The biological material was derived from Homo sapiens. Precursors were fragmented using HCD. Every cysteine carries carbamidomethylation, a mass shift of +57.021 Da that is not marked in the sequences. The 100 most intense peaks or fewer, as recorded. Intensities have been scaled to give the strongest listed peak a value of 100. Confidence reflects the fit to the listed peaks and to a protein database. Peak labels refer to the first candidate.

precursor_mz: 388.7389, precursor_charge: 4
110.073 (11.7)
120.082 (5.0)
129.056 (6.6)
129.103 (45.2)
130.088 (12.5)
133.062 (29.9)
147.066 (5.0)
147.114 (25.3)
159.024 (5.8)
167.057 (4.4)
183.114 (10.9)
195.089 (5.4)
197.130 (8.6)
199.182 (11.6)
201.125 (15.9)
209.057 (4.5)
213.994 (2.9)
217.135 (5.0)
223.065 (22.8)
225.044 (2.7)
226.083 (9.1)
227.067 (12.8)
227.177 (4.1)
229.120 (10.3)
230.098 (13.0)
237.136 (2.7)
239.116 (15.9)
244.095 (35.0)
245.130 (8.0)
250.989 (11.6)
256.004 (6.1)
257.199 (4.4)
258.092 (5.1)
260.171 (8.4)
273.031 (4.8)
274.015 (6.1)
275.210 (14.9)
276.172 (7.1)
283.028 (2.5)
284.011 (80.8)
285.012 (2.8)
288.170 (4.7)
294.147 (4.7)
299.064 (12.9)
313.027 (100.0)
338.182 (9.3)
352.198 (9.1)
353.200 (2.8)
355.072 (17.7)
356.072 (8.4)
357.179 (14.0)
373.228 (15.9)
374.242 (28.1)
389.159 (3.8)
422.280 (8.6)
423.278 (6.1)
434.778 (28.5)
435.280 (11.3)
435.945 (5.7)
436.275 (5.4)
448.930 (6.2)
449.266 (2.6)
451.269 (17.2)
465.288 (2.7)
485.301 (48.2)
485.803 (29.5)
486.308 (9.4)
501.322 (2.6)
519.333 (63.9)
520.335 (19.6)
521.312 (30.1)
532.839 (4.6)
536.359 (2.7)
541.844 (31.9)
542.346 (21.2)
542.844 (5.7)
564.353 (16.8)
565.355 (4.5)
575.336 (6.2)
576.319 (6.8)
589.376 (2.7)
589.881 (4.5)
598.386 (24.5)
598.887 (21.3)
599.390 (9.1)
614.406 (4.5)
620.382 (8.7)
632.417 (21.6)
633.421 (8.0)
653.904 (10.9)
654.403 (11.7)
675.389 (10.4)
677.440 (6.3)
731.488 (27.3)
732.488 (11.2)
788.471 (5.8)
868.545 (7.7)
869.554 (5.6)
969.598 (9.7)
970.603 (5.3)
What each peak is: 147.114 is y1 +K, 275.210 is y2 +K, 422.280 is y3 +F, 519.333 is y4 +P, 260.171 is y4++, 632.417 is y5 +L, 731.488 is y6 +V, 868.545 is y7 +H, 434.778 is y7++, 969.598 is y8 +T, 485.301 is y8++, 541.844 is y9++ +I, 598.386 is y10++ +L, 229.120 is b2 +LD, 357.179 is b3 +Q, 129.103 is y1-H2O, 130.088 is y1-NH3, 257.199 is y2-H2O, 501.322 is y4-H2O, 532.839 is y9-H2O++, 589.376 is y10-H2O++, 653.904 is y11-NH3++, 201.125 is a2, 352.198 is internal-ITH, 373.228 is internal-PFK, 451.269 is internal-ITHV, 465.288 is internal-LITH, 486.308 is internal-LPFK, 110.073 is Imm-H, 120.082 is Imm-F, 353.200 is internal-ITH M+1, 435.280 is y7++ M+1, 485.803 is y8++ M+1, 520.335 is y4 M+1, 542.346 is y9++ M+1, 542.844 is y9++ M+2, 598.887 is y10++ M+1, 599.390 is y10++ M+2, 633.421 is y5 M+1, 654.403 is y11-NH3++ M+1, 732.488 is y6 M+1, 869.554 is y7 M+1, 970.603 is y8 M+1
Best match: LDQLITHVLPFKK
Assignment confidence: firm, 99%
Other candidates: none
Formula: C74H122N18O18
Monoisotopic mass: 1550.9184 Da
Share of listed intensity explained: 50%
Cleavages seen: 11 of 12
Protein: All-trans-retinol dehydrogenase [NAD(+)] ADH7 (ADH7, P40394)
Taxon: Homo sapiens
Observed mass: 1550.926 Da
Order not fixed by the main ion series: L1-D2